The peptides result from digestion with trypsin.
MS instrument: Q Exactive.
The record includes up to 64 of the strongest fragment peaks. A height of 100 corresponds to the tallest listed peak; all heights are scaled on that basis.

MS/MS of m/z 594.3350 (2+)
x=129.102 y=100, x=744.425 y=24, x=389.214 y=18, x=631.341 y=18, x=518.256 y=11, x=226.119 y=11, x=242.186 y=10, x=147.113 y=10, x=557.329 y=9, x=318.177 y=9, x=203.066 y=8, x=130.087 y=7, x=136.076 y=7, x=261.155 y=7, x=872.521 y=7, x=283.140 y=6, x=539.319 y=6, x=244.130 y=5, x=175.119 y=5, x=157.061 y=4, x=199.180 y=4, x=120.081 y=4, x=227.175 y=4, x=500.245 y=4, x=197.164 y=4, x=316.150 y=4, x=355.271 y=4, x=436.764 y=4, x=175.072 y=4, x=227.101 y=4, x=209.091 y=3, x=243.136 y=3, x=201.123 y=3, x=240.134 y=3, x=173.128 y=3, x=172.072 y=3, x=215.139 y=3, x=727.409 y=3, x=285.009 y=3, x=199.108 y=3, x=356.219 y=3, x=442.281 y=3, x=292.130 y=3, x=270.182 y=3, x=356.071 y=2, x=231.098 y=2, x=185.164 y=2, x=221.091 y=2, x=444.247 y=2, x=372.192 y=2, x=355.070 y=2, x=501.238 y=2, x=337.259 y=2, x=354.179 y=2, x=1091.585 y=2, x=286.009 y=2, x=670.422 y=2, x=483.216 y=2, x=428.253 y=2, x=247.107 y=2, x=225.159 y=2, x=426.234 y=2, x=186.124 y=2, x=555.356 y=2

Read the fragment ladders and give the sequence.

The precursor at m/z 594.3350 with charge 2+ has a neutral mass of 1186.655 Da.

y-ion ladder, read starting at the C-terminus, from H2O plus a proton (19.018):
y1 147.113: +128.095 = K
y2 261.155: +114.042 = N
y3 318.177: +57.022 = G
y4 389.214: +71.037 = A
y5 518.256: +129.042 = E
y6 631.341: +113.085 = L/I
y7 744.425: +113.084 = L/I
y8 872.521: +128.096 = K
From the end of the y ladder to the whole peptide (MH+): 315.14 = a gap that could be E + W

The b series is read from the N-terminus and starts from a proton (1.007):
b2 203.066: +202.059 = a gap that could be A + M, or C + V, or D + S
b3 316.150: +113.084 = L/I
b4 444.247: +128.097 = K
b5 557.329: +113.082 = L/I

These singly charged ions give only part of the sequence: (202.059 Da)LKLLEAGNK. L stands for leucine or isoleucine, which have the same mass.

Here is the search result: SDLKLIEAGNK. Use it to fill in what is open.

SD weighs 202.059, for the gap of 202.059.
Calculated mass 1186.656 Da; observed 1186.655 Da.

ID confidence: 99%
Annotated peaks:
129.102 → y1-H2O
130.087 → y1-NH3
147.113 → y1
172.072 → int. GN
175.072 → a2
199.180 → int. LI-CO
203.066 → b2
215.139 → int. IE-CO
227.175 → int. LI
242.186 → int. LK
243.136 → int. IE
244.130 → y2-NH3
261.155 → y2
316.150 → b3
318.177 → y3
355.271 → int. LKL
356.219 → int. LIE
372.192 → y4-NH3
389.214 → y4
426.234 → b4-H2O
428.253 → y8-NH3(2+)
436.764 → y8(2+)
444.247 → b4
500.245 → y5-H2O
518.256 → y5
539.319 → b5-H2O
557.329 → b5
631.341 → y6
744.425 → y7
872.521 → y8